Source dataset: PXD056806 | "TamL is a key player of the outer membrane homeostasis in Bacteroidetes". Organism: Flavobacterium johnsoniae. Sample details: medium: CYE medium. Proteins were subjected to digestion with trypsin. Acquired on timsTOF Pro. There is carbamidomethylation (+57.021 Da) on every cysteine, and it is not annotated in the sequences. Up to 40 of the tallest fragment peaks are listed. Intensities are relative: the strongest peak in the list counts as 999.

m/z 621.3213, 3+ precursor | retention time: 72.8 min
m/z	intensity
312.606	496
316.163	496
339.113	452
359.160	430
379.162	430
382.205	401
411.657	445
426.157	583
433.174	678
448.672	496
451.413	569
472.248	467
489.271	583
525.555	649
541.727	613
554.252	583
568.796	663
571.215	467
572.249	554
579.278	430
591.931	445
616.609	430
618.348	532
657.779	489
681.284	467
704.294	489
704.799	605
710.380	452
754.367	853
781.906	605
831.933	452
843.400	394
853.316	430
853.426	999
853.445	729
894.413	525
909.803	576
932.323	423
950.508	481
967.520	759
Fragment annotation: y6 754.367 | y7 +V 853.426 | y13 2+ 710.380
Top hit: NAVASPADGLLVYDTDLK [60%]
Measured neutral mass: 1860.942 Da